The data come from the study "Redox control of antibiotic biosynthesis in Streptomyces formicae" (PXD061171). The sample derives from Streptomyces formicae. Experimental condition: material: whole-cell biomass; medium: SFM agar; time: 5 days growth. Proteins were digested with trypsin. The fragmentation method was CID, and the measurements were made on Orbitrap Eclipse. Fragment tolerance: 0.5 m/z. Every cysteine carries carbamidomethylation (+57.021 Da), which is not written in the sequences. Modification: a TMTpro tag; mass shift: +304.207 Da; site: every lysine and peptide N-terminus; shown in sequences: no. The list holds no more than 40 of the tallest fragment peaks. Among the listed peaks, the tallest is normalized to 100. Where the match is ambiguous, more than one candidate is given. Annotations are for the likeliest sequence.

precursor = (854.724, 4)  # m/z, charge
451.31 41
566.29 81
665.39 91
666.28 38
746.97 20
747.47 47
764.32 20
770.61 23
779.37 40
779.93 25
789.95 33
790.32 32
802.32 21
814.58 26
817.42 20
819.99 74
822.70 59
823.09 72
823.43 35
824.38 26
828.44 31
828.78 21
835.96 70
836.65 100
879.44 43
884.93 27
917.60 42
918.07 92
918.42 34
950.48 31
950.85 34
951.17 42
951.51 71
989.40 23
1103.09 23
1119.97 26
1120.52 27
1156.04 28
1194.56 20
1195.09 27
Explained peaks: 451.31 [y1] | 566.29 [y2] | 665.39 [y3] | 764.32 [y4] | 879.44 [y5] | 950.48 [y6] | 779.37 [b9(2+)] | 835.96 [b10(2+)] | 884.93 [b11(2+)] | 1120.52 [b16(2+)] | 1156.04 [b17(2+)] | 666.28 [y3 M+1]
Top candidate: KYDVGADAELPDLSGVAGVADVVDK
P(correct): 90%
Modified residues: only the fixed ones | Intensity explained: 33% | Bond coverage: 11 of 24 | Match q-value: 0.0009 | Protein: Adenylate cyclase (KY5_2720c, A0A291Q860) | Taxon: Streptomyces formicae | Residues whose order the peaks leave open: K1-E9, D12-V16, G18-V19